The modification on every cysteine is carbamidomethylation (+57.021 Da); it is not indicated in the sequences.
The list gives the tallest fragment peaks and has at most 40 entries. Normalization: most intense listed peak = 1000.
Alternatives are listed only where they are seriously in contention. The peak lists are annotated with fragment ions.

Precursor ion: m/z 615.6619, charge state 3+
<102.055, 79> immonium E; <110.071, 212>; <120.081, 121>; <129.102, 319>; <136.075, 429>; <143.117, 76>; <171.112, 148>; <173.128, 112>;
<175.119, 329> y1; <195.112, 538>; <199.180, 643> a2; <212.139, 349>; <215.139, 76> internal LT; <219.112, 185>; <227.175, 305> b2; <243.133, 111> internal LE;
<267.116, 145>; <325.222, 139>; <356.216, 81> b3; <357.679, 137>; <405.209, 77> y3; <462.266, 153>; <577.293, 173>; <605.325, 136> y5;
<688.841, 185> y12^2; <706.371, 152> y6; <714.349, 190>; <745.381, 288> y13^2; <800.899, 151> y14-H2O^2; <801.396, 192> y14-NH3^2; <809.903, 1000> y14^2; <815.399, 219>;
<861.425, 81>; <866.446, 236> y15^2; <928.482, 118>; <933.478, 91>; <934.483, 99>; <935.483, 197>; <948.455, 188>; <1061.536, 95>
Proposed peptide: LLELARENEATSLTER - very strong
PTMs: none | Formula: C77H133N23O29 | Calculated mass: 1843.9640 Da | Precursor error: -0.0 ppm | Explained intensity: 47% | Bonds covered: 8 of 15 | Source protein: Coiled-coil domain-containing protein 146 (CCDC146, Q8IYE0) | Taxon: Homo sapiens | Order taken from the database: A5-A10, S12-L13, T14-E15

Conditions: Sample source (organism): Homo sapiens. Sample details: material: ejaculated spermatozoa. The peptides come from proteins digested with trypsin. Fragmentation | HCD.